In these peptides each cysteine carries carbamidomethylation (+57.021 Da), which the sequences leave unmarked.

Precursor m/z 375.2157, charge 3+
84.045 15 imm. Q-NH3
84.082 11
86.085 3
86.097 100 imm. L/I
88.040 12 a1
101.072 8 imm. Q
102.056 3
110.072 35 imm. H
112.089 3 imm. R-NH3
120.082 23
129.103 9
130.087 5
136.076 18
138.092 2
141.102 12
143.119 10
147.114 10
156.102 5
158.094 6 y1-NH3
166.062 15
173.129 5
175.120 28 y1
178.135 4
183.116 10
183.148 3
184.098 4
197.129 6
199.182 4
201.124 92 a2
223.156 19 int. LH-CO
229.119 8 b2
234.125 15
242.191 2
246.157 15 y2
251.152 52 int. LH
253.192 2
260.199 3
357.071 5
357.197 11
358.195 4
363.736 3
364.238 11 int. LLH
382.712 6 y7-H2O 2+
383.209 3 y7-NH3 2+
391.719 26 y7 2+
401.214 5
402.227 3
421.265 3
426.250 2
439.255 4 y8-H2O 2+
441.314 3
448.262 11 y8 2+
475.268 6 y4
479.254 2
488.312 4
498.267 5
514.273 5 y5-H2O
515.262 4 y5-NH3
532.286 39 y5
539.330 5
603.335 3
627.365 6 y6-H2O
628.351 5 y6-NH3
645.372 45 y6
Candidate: DLLHIGTQAR
Chance of being right: 99%
Modifications: none
Mass error: +9.5 ppm
Backbone bonds with an ion: 7 of 9
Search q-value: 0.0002
From protein: 5-oxoprolinase (OPLAH, O14841)
Protein positions: 106-115
Residues the ladder does not order: D1-L2, T7-Q8

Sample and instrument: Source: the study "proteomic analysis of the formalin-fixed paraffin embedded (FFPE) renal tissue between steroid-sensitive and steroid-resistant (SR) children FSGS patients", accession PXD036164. Material from Homo sapiens was analysed. The sample: material: kidney biopsy, formalin-fixed paraffin-embedded; clinical group: focal segmental glomerulosclerosis (children). Proteins were digested with trypsin. Mass spectrometer Q Exactive HF, fragmentation HCD.